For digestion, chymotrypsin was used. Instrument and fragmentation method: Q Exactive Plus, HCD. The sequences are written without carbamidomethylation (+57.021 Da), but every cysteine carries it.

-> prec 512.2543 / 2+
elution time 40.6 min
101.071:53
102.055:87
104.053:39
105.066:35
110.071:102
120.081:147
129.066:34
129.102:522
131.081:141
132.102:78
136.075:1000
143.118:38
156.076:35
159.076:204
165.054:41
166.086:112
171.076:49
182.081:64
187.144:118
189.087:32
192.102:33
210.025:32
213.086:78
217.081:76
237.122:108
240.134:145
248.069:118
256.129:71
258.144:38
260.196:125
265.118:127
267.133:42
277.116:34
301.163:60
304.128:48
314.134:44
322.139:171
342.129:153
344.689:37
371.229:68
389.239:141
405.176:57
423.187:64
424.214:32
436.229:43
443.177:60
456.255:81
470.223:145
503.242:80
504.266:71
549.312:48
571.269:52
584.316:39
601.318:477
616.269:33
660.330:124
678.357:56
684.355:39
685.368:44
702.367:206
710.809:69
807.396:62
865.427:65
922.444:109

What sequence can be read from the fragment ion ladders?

The precursor appears at m/z 512.2543 with charge 2+; its neutral mass is 1022.494 Da.

The y ladder begins at 19.018 (water plus a proton) and is read from the C-terminus:
y1 132.102: +113.084 = L/I
y2 260.196: +128.094 = K
y3 389.239: +129.043 = E
y4 504.266: +115.027 = D
y5 601.318: +97.052 = P
y6 702.367: +101.049 = T
y7 865.427: +163.060 = Y
y8 922.444: +57.017 = G
End of the y ladder to MH+: 101.06 = T

b series, N-terminal end first, starting from the mass of a proton (1.007):
b2 159.076: +158.069 = a gap (could be A + S, or G + T, in either order)
b3 322.139: +163.063 = Y
b4 423.187: +101.048 = T

We match the spectrum to TGYTPDEKL, calculated mass 1022.492 Da. The steps do not tell L from I, so the letters chosen there are not shown by the ladders.

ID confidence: near certain, 99%
Assignments: immonium E at 102.06; a2 at 131.08; y1 at 132.10; immonium Y at 136.08; b2 at 159.08; int. PD at 213.09; int. YT-CO at 237.12; int. EK-H2O at 240.13; int. EK at 258.14; y2 at 260.20; int. YT at 265.12; y5^2+ at 301.16; b3-H2O at 304.13; int. TPD at 314.13; b3 at 322.14; int. PDE at 342.13; y3-H2O at 371.23; y3 at 389.24; b4-H2O at 405.18; b4 at 423.19; y7-H2O^2+ at 424.21; int. TPDE at 443.18; int. PDEK at 470.22; y4 at 504.27; y5 at 601.32; y6-H2O at 684.36; y6 at 702.37; y7 at 865.43; y8 at 922.44